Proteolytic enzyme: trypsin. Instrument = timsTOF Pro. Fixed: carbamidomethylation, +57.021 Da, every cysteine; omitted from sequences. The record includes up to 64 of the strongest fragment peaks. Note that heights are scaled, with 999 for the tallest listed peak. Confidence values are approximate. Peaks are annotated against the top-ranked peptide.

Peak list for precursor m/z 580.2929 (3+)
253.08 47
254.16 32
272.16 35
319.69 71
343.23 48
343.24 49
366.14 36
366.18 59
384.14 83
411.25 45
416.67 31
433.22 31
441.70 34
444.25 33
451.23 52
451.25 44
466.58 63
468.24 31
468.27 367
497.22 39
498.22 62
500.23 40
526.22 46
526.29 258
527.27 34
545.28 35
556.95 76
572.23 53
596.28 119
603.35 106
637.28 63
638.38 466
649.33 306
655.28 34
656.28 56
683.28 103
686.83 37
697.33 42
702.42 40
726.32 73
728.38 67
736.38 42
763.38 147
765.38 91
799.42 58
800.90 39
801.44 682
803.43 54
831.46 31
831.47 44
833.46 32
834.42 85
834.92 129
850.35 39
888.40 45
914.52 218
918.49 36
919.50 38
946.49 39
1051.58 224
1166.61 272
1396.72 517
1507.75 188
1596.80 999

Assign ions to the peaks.
y(3) +HVR 411.25, y(4) +G 468.27, y(6) +GL 638.38, y(6) 2+ 319.69, y(7) +Y 801.44, y(8) +L 914.52, y(9) +H 1051.58, y(9) 2+ 526.29, y(10) +D 1166.61, y(11) 2+ +M 649.33, y(12) +V 1396.72, y(13) 2+ +E 763.38, y(14) +A 1596.80, y(15) 2+ +A 834.42, y(4)-NH3 451.25, y(13)-H2O 1507.75, int. DHL 366.18, y(15) 2+ 13C 834.92

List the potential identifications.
{"AAAEVMDHLYGLGHVR": "99%"}

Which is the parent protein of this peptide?
LacI-family transcriptional regulator (CCNA_01699, A0A0H3CA26), residues 165 to 180.

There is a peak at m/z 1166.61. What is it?
m/z 1166.61 represents y(10), namely the last 10 residues (DHLYGLGHVR), charge 1+.

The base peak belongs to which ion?
It is y(14) at m/z 1596.80: the last 14 residues (AEVMDHLYGLGHVR), charge 1+.

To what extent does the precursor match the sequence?
Expected m/z 580.2946; deviation -3.0 ppm.